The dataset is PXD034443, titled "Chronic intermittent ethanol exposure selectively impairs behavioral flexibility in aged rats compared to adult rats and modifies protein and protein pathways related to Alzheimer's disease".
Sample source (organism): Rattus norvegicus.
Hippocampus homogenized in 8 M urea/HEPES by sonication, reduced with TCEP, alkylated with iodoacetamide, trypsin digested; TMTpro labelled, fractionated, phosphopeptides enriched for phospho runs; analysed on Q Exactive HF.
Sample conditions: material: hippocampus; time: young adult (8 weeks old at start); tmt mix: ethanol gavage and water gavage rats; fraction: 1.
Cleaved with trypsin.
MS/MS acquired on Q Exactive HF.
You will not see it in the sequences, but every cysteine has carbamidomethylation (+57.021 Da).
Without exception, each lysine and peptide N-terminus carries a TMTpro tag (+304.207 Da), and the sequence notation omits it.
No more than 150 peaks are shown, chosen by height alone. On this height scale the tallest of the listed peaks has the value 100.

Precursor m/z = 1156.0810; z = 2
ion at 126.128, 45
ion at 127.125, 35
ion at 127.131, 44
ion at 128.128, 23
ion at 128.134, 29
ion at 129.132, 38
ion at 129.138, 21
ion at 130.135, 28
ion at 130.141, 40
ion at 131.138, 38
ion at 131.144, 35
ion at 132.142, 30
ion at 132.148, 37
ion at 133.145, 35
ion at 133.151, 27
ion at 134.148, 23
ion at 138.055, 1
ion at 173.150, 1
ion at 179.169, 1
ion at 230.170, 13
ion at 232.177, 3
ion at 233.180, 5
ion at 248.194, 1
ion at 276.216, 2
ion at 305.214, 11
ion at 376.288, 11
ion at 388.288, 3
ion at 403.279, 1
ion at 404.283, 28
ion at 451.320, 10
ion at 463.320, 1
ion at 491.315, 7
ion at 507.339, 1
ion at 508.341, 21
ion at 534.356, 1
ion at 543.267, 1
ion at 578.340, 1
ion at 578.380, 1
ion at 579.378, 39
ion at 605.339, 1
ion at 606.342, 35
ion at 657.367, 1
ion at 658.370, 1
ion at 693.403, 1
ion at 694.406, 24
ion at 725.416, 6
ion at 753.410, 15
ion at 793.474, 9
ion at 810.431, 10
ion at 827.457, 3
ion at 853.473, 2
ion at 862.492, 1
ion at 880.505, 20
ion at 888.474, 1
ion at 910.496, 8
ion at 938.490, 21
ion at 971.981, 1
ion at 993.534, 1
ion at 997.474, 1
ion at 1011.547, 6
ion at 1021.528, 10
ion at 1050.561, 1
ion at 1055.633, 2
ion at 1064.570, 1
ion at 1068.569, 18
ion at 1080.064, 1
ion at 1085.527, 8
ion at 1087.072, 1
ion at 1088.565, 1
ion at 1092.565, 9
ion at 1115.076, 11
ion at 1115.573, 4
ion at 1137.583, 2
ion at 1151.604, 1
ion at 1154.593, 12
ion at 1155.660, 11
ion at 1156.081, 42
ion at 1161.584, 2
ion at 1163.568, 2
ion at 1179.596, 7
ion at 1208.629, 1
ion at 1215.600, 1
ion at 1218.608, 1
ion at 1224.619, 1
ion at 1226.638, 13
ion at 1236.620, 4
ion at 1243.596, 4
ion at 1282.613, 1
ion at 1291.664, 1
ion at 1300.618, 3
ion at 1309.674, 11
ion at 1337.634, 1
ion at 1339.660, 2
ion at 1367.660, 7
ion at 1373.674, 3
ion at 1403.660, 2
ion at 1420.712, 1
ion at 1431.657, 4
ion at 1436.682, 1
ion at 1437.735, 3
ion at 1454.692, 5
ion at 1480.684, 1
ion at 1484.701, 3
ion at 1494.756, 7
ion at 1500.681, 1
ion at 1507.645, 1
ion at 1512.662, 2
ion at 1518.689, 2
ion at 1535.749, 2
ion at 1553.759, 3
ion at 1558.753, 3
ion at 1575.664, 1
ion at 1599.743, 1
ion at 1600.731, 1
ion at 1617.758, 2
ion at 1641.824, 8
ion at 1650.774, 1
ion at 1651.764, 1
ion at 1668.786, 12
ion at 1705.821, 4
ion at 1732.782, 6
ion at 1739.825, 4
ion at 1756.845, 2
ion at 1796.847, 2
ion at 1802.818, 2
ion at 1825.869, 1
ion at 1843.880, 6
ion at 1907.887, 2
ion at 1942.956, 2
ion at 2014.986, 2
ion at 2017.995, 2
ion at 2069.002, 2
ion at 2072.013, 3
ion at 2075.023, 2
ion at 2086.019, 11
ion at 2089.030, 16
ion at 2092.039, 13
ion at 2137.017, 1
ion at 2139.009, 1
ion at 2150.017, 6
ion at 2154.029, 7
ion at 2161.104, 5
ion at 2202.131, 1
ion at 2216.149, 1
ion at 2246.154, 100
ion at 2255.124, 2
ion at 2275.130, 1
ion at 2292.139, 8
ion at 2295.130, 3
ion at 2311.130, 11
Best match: VSDFGQM(ox)ASGMSVDAGK (prob. 0.99)
Calculated monoisotopic mass: 2310.1481 Da
Protein: Microtubule-associated protein 2 (Map2, P15146)
Residues: 1057-1073
Taxon: Rattus norvegicus
Residues whose order the peaks leave open: A8-S9
Assignments: reporter 126.128, reporter 127.125, reporter 127.131, reporter 128.128, reporter 128.134, reporter 129.132, reporter 129.138, reporter 130.135, reporter 130.141, reporter 131.138, reporter 131.144, reporter 132.142, reporter 132.148, reporter 133.145, reporter 133.151, reporter 134.148, cleaved tag 305.214, a1 376.288, b1 404.283, y1 451.320, a2 463.320, b2 491.315, y2 508.341, y3 579.378, b3 606.342, y4 694.406, a4 725.416, b4 753.410, y5 793.474, b5 810.431, y6-18 862.492, y6 880.505, a6 910.496, b6 938.490, y7-18 993.534, y7 1011.547, b7-64 1021.528, y8-18 1050.561, y8 1068.569, b7 1085.527, b8-64 1092.565, y9-18 1137.583, prec^2 1156.081, b9-64 1179.596, y10-18 1208.629, a9 1215.600, y10 1226.638, b10-64 1236.620, b9 1243.596, b10-18 1282.613, b10 1300.618, y11-64 1309.674, b11-64 1367.660, y11 1373.674, a11 1403.660, b11 1431.657, y12-64 1437.735, b12-64 1454.692, y12-17 1484.701, y13-64 1494.756, b12-18 1500.681, b12 1518.689, b13-64 1553.759, y13 1558.753, b13-18 1599.743, b13 1617.758, y14-64 1641.824, b14-64 1668.786, y14 1705.821, b14 1732.782, b15-64 1739.825, y15-64 1756.845, b16-64 1796.847, y16-64 1843.880, y16 1907.887